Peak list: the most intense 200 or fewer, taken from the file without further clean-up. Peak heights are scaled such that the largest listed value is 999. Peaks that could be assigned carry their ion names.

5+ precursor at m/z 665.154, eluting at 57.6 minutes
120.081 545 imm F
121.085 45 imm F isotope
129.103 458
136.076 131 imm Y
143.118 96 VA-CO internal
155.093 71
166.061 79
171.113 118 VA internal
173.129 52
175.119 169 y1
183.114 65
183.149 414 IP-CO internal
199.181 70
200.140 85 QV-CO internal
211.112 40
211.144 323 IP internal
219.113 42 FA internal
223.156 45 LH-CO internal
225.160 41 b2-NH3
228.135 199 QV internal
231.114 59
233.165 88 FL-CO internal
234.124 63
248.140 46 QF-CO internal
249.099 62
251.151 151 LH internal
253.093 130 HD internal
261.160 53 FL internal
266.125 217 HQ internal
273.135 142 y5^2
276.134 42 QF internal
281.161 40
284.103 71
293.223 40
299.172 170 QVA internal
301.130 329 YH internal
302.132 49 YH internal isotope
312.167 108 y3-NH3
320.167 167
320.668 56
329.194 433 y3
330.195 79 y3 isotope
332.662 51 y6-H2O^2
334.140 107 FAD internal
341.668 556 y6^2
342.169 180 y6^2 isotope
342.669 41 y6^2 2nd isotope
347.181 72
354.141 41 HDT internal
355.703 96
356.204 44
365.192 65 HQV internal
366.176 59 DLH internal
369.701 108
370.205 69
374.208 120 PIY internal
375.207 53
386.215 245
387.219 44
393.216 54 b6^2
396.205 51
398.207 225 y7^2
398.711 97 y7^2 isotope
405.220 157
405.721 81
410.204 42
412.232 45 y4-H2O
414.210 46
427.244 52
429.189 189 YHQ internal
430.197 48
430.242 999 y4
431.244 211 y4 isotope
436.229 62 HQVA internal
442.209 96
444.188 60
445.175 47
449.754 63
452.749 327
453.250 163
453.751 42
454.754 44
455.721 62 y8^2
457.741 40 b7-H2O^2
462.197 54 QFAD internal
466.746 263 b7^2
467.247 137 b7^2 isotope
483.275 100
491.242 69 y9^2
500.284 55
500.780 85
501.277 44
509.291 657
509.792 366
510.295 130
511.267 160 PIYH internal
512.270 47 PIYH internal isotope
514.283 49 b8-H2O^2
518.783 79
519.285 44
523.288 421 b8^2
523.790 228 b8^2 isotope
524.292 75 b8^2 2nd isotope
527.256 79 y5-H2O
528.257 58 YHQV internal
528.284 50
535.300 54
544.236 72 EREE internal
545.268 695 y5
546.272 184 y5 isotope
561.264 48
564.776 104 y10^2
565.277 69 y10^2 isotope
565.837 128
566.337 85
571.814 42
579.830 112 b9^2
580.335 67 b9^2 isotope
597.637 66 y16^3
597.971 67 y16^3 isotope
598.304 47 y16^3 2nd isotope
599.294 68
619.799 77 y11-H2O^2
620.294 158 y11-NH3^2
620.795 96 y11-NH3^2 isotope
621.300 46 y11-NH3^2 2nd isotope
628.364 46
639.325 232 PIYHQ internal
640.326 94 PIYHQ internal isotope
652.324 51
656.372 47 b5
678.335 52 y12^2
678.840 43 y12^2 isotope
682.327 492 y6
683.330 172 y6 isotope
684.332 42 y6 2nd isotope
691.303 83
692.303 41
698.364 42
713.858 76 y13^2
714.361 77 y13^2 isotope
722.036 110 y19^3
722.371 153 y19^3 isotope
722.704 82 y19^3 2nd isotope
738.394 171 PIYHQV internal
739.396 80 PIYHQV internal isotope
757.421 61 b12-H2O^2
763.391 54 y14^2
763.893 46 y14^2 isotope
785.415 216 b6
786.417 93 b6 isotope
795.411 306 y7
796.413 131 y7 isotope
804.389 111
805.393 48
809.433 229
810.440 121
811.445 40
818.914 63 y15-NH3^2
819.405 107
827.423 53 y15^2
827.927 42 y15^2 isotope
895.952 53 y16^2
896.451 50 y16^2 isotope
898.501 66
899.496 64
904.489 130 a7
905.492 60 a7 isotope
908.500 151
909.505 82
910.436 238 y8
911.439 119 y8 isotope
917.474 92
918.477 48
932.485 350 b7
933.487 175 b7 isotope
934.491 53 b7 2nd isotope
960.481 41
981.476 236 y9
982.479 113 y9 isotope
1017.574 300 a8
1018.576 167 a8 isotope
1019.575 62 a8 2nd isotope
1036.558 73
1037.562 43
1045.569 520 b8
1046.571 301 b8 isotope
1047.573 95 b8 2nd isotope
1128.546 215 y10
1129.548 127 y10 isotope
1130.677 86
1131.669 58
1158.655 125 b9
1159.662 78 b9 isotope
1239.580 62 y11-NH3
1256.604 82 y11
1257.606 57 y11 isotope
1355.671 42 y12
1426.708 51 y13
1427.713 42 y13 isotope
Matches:
1) LKEREEFLIPIYHQVAVQFADLHDTPGR: firm, 99%
Modifications: none
Formula: C152H233N41O43
Explained intensity: 71%
Backbone bonds with an ion: 20 of 27
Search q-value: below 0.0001
Taxon: Homo sapiens
Measured neutral mass: 3320.734 Da
Residues whose order the peaks leave open: L1-E5, P10-Y12, P26-G27

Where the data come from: The sample was taken from Homo sapiens. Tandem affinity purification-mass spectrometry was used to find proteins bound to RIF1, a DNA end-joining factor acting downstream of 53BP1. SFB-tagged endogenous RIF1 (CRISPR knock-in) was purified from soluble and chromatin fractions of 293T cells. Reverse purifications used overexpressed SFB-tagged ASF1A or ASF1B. Experimental condition: strain: HEK293T; material: cells; genotype: overexpression of SFB-tagged ASF1A; treatment: bait: SFB-ASF1A; extract: tandem affinity purification. For digestion, trypsin was used. Data were collected with HCD fragmentation on Q Exactive HF.